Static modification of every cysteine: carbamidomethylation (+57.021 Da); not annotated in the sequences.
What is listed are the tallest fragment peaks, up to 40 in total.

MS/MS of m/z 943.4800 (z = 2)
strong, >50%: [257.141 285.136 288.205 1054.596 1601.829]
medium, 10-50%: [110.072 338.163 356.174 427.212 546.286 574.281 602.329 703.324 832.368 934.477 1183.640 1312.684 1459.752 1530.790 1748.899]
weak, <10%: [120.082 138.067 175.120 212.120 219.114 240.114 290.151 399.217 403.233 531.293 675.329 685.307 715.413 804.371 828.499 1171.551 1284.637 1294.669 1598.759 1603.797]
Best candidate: HFAAFEEPELLAQDIR, very strong
Explained intensity: 98%
From protein: Epoxide hydrolase 1 (EPHX1, P07099)
Assigned peaks:
* 110.072 = immonium H
* 120.082 = immonium F
* 175.120 = y1
* 219.114 = int. FA
* 257.141 = a2
* 285.136 = b2
* 288.205 = y2
* 290.151 = int. FAA
* 338.163 = b3-H2O
* 356.174 = b3
* 399.217 = a4
* 403.233 = y3
* 427.212 = b4
* 531.293 = y4
* 546.286 = a5
* 574.281 = b5
* 602.329 = y5
* 675.329 = a6
* 703.324 = b6
* 715.413 = y6
* 804.371 = a7
* 828.499 = y7
* 832.368 = b7
* 934.477 = p-H2O²⁺
* 1054.596 = y9
* 1171.551 = b10
* 1183.640 = y10
* 1284.637 = b11
* 1294.669 = y11-H2O
* 1312.684 = y11
* 1459.752 = y12
* 1530.790 = y13
* 1598.759 = b14
* 1601.829 = y14
* 1748.899 = y15

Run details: The sample was taken from Homo sapiens. Tandem mass spectra were obtained by HCD.